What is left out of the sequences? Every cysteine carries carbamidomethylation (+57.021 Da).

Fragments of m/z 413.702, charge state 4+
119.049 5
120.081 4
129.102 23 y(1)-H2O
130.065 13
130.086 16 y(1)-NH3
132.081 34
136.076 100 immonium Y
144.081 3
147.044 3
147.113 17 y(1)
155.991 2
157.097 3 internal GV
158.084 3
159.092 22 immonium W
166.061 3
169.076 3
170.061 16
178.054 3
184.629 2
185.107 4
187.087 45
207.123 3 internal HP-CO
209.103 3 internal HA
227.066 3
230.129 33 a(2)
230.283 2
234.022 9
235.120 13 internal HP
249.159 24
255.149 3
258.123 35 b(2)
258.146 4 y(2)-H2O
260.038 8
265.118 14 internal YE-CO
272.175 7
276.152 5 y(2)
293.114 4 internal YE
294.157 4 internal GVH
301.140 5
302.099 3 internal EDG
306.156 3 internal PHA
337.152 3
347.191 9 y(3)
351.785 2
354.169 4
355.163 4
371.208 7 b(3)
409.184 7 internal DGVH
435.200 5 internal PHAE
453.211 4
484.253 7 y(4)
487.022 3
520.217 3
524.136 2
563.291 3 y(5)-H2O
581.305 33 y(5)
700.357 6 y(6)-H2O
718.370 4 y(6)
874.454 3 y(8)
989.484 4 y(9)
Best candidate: AWLYEDGVHPHAEK, near certain, 99%
Formula: C76H106N20O22 | Theoretical neutral mass: 1650.7791 Da | Share of listed intensity explained: 63% | Backbone bonds with an ion: 10 of 13 | Precursor neutral mass: 1650.779 Da | Residues the ladder does not order: A1-W2, Y4-E5, G7-V8

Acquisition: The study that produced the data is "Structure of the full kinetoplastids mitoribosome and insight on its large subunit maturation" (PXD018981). The study's record names Leishmania tarentolae and Trypanosoma cruzi cruzi. The protein sample was treated with trypsin for digestion. The instrument in this experiment was Q Exactive.